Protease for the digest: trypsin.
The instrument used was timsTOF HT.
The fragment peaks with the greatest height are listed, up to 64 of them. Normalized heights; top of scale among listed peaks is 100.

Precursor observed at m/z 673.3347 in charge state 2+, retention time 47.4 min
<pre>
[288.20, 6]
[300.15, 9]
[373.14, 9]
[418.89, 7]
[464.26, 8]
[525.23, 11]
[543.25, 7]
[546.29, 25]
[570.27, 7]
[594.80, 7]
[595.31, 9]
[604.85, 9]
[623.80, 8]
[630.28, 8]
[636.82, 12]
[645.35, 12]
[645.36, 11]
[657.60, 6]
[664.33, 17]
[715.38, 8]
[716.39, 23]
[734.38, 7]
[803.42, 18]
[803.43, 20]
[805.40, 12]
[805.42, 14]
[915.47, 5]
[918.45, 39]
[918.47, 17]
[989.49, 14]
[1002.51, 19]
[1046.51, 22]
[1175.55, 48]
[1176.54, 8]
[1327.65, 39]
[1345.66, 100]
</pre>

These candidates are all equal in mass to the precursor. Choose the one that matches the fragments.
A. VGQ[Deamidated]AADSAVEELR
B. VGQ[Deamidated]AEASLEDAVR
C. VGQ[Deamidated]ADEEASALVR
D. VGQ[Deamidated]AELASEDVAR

Option A. Count the b and y ions that match: 10 for A, 2 for B, 2 for C and 2 for D.

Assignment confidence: 0.95
Marked peaks: y2 at 288.20, b6-H2O at 525.23, b6 at 543.25, y4 at 546.29, y12^2 at 623.80, b7 at 630.28, y5 at 645.36, p-H2O^2 at 664.33, y6 at 716.39, y7 at 803.42, y8 at 918.45, y9 at 989.49, p at 1345.66